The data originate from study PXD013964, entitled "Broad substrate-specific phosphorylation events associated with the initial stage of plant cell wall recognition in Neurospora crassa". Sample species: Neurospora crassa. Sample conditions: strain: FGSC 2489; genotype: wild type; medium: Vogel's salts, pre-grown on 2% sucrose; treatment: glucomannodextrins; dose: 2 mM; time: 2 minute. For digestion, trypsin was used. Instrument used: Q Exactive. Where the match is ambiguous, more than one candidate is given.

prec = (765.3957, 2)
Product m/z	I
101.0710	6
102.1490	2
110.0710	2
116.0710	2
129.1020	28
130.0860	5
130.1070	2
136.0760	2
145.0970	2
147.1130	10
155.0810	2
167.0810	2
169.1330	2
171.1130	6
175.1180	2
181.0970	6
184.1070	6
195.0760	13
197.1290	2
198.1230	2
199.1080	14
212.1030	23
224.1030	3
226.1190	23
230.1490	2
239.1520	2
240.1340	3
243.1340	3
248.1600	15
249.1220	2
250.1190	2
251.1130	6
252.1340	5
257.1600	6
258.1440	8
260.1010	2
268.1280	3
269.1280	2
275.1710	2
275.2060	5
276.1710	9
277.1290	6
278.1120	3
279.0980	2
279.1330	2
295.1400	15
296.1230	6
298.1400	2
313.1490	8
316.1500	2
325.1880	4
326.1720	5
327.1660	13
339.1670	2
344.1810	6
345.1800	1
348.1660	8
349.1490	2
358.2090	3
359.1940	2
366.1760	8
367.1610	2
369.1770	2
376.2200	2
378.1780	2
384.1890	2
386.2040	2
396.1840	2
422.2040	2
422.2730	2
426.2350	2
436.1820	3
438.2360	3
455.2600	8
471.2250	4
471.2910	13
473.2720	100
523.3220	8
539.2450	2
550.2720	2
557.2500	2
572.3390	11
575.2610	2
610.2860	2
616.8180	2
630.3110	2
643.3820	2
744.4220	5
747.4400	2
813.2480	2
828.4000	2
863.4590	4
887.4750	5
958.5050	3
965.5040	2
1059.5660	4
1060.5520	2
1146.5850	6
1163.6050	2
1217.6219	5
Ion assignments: y_1 +K 147.1130, y_2 +T 248.1600, y_3 +Q 376.2200, y_4 +P 473.2720, y_5 +V 572.3390, y_6 +A 643.3820, y_7 +T 744.4220, y_8 +E[Methyl] 887.4750, y_9 +A 958.5050, y_10 +T 1059.5660, y_11 +S 1146.5850, y_12 +A 1217.6219, b_2 +NP 212.1030, b_3 +T 313.1490, b_4 +A 384.1890, b_5 +S 471.2250, y_1-H2O 129.1020, y_1-NH3 130.0860, y_2-H2O 230.1490, y_3-H2O 358.2090, y_3-NH3 359.1940, y_4-H2O 455.2600, b_2-NH3 195.0760, b_3-H2O 295.1400, b_3-NH3 296.1230, b_4-H2O 366.1760, b_4-NH3 367.1610, a_2 184.1070, internal VP-CO 169.1330, internal AV 171.1130, internal PT-H2O 181.0970, internal VP 197.1290, internal PQ-CO 198.1230, internal PT 199.1080, internal PQ 226.1190, internal TAE[Methyl]-H2O 298.1400, internal TAE[Methyl] 316.1500, internal VPQ 325.1880, internal PQT 327.1660, internal VPQT 426.2350, immonium Q 101.0710, y_1-H2O M+1 130.1070
Leading candidate: NPTASTAE[Methyl]TAVPQTK, 0.90
Formula: C64H108N18O25
Error: +2.3 ppm
Explained intensity: 68%
Bonds covered: 13 of 14
Source protein: Uncharacterized protein (NCU02016, Q7SFL6)
Residues: 55-69
Organism: Neurospora crassa
Precursor neutral mass: 1528.777 Da